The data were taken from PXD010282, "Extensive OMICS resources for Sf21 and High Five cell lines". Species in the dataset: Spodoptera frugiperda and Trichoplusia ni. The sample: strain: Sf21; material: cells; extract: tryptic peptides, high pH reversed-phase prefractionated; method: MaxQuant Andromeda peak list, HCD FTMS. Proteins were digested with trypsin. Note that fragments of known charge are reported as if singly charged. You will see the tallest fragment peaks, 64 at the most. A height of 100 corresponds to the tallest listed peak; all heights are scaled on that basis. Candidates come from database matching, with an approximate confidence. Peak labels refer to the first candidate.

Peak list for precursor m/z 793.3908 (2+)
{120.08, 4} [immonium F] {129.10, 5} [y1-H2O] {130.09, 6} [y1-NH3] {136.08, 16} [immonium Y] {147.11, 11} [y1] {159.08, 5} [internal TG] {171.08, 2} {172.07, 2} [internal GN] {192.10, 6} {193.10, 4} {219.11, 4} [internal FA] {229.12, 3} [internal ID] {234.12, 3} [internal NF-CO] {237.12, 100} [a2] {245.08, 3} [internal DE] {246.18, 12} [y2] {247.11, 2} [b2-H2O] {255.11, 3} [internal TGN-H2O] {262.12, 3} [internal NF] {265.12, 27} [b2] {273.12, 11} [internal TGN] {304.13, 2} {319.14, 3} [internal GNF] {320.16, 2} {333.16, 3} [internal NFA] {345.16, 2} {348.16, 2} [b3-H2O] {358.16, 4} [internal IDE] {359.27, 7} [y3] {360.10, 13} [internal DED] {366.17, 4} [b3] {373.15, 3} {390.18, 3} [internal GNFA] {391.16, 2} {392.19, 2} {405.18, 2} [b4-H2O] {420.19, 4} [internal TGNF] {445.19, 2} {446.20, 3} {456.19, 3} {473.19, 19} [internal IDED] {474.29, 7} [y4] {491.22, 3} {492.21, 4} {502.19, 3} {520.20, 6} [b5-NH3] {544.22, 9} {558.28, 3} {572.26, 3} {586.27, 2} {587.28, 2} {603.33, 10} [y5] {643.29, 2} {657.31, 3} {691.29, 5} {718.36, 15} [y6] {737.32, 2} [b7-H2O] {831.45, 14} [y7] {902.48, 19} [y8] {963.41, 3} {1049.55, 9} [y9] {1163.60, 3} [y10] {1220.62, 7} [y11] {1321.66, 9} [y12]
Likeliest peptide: TYTGNFAIDEDIVK
ID confidence: 0.98
Next best: n/a
Theoretical neutral mass: 1584.7672 Da
Matched intensity: 84%
Stretches of unproven order: T1-Y2